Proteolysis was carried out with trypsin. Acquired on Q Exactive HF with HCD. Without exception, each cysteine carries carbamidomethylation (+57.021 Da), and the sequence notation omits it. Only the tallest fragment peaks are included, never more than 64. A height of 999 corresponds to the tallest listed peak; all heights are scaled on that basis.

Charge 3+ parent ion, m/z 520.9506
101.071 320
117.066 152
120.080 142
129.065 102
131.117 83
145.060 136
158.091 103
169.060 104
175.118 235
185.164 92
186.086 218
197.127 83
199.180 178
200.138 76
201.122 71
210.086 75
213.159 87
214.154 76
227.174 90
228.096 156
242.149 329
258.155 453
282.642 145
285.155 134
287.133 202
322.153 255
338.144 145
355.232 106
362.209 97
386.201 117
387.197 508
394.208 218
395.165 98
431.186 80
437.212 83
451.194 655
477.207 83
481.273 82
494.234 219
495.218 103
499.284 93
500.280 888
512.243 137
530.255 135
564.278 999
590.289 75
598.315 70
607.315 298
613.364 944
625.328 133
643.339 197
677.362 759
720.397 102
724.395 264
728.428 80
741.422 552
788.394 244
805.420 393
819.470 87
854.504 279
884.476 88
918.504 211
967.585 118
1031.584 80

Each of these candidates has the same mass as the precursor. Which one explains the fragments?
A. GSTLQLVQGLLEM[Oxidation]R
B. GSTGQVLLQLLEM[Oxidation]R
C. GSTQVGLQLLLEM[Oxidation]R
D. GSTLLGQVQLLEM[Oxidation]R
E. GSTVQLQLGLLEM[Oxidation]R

Candidate B: GSTGQVLLQLLEM[Oxidation]R. The b and y ions that match come to 8 for A, 14 for B, 12 for C, 9 for D and 8 for E.

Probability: 0.99
Assignments:
101.071 immonium Q
117.066 a2
145.060 b2
158.091 y1-NH3
175.118 y1
228.096 b3-H2O
258.155 y2-CH4SO
282.642 y4++
285.155 internal-GQV
287.133 internal-TGQ
322.153 y2
355.232 internal-LLQ
386.201 internal-TGQV
387.197 y3-CH4SO
394.208 y6-H2O++
431.186 b5
451.194 y3
500.280 y4-CH4SO
512.243 b6-H2O
530.255 b6
564.278 y4
613.364 y5-CH4SO
625.328 b7-H2O
643.339 b7
677.362 y5
741.422 y6-CH4SO
788.394 y6-NH3
805.420 y6
854.504 y7-CH4SO
884.476 b9
918.504 y7
967.585 y8-CH4SO
1031.584 y8